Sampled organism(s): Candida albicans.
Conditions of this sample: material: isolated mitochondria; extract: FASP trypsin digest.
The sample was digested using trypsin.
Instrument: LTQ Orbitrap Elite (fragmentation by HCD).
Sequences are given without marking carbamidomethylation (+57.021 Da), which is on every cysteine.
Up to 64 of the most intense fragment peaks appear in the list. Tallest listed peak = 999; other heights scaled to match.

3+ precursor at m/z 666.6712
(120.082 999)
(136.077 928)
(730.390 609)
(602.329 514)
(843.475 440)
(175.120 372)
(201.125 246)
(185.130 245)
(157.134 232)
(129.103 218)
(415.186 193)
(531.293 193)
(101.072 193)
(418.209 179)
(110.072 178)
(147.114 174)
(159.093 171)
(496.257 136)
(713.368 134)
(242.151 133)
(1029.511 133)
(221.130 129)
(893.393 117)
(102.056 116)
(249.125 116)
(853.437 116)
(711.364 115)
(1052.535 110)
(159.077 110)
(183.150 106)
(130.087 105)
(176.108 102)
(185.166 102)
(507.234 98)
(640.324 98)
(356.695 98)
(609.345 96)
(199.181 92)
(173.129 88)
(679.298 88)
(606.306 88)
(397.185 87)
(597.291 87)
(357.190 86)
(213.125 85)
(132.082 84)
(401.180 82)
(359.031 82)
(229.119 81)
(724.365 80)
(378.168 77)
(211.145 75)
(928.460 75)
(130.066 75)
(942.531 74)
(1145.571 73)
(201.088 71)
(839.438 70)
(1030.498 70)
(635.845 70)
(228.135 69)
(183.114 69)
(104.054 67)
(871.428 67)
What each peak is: 175.120 y1 | 418.209 y3 | 531.293 y4 | 602.329 y5 | 730.390 y6 | 843.475 y7 | 249.125 b2 | 679.298 b6 | 893.393 b8 | 401.180 y3-NH3 | 713.368 y6-NH3 | 356.695 y6-H2O++ | 221.130 a2 | 157.134 int. AI-CO | 185.130 int. AI | 201.088 int. EA | 201.125 int. EV-CO | 228.135 int. IN | 229.119 int. EV | 242.151 int. IQ | 378.168 int. VDY | 415.186 int. AEVD | 101.072 Q immonium | 102.056 E immonium | 120.082 F immonium | 136.077 Y immonium
Candidate: FTTEAEVDYVIQAINER
Certainty: 0.99
PTMs: none
Formula: C88H136N22O31
Monoisotopic mass: 1996.9742 Da
Precursor mass error: +8.8 ppm
Explained intensity: 64%
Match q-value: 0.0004
From protein: Cysteine desulfurase, mitochondrial (NFS1, P87185)
Protein positions: 444-460
Species: Candida albicans
Neutral mass: 1996.992 Da